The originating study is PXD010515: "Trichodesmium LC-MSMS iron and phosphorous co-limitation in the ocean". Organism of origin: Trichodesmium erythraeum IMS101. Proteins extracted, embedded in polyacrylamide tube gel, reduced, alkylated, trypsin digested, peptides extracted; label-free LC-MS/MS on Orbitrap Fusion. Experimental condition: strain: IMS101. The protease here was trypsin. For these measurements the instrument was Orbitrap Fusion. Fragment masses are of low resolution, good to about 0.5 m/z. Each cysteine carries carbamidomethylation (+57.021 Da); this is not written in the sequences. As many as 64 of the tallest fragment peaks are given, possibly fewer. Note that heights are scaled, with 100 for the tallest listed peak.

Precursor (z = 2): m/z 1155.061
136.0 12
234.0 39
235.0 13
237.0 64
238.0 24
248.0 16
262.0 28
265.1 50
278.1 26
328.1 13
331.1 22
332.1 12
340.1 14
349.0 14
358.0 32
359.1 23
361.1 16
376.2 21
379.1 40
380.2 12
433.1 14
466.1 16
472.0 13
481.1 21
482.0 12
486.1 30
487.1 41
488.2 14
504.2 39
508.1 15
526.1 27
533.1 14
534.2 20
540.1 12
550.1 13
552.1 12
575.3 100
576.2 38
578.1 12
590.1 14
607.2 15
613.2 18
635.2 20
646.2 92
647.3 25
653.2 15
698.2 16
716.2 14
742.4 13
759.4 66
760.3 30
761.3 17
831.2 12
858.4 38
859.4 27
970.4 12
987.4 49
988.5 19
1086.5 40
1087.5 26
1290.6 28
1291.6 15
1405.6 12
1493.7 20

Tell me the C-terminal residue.
Lysine (K)

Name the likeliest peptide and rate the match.
TYNFSGFSDGFVEVLAAQQTK
P(correct): 99%
Competing matches: none in contention

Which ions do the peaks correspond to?
  575.3 y5
  646.2 y6
  759.4 y7
  237.0 a2
  265.1 b2
  987.4 y9
  487.1 y4-NH3
  379.1 b3
  1086.5 y10
  504.2 y4
  858.4 y8
  576.2 y5 M+1
  760.3 y7 M+1
  486.1 y4-H2O
  1290.6 y12
  526.1 b4
  1087.5 y10 M+1
  647.3 y6 M+1
  376.2 y3
  988.5 y9 M+1
  613.2 b5
  248.0 y2
  361.1 b3-H2O
  653.2 b6-NH3
  508.1 b4-H2O
  1291.6 y12 M+1
  488.2 y4-NH3 M+1
  742.4 y7-NH3
  380.2 b3 M+1
  970.4 y9-NH3
  1405.6 y13
  136.0 Imm-Y

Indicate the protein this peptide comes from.
Glucose-1-phosphate adenylyltransferase (Tery_4395, Q10WJ1), residues 71 to 91.

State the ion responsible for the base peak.
Peak at m/z 575.3, assigned y5: the last 5 residues (AQQTK), charge 1+.

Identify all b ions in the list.
b2, b3, b4 and b5.